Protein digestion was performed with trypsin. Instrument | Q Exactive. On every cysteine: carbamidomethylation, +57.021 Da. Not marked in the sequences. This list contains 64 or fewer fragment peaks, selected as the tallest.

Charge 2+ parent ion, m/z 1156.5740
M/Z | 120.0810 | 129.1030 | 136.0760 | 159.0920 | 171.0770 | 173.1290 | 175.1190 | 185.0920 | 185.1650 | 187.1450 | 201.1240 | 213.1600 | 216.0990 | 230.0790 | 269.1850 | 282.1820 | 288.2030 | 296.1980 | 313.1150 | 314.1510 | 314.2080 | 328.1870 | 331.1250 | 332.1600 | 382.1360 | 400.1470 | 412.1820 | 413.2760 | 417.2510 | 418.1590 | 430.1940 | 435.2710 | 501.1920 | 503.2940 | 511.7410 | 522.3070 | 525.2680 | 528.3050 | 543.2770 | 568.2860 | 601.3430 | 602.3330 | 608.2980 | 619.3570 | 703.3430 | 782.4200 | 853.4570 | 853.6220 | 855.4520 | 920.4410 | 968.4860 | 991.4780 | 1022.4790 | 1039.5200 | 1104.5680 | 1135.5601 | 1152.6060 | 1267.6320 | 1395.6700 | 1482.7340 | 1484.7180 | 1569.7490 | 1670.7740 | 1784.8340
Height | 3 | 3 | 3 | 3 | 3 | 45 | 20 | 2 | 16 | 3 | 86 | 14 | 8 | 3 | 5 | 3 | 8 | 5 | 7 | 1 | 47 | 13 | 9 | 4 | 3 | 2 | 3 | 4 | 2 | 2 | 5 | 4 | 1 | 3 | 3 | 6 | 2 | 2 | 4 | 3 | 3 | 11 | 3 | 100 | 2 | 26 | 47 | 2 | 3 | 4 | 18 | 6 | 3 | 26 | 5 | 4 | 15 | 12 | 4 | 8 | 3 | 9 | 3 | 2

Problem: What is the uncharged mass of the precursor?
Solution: With 1.00728 as the proton mass, (m/z − 1.00728) × 2 = 2311.133 Da.

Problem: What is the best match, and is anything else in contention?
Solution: TVLVDNTSSQDIADAYPSFLR (secure)

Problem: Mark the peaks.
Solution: Imm-F = 120.0810, Imm-Y = 136.0760, a2 = 173.1290, y1 = 175.1190, int PS = 185.0920, int VL-CO = 185.1650, b2 = 201.1240, int VL = 213.1600, int NT = 216.0990, int DN = 230.0790, y2 = 288.2030, b3-H2O = 296.1980, int DNT-H2O = 313.1150, b3 = 314.2080, int LVD = 328.1870, int DNT = 331.1250, int AYP = 332.1600, b4 = 413.2760, int DNTS = 418.1590, int VDNT = 430.1940, y3 = 435.2710, y4 = 522.3070, b5 = 528.3050, y5-H2O = 601.3430, y5-NH3 = 602.3330, y5 = 619.3570, y6 = 782.4200, y7 = 853.4570, y8 = 968.4860, y9 = 1039.5200, y10 = 1152.6060, y11 = 1267.6320, y13 = 1482.7340, y14 = 1569.7490, y16 = 1784.8340

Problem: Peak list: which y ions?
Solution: y1, y2, y3, y4, y5, y6, y7, y8, y9, y10, y11, y13, y14 and y16.

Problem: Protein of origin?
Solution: Homoserine dehydrogenase (NCU03935, Q7RZC2), residues 90 to 110.

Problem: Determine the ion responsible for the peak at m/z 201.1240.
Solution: Identity of m/z 201.1240: b2 - the first 2 residues (TV), charge 1+.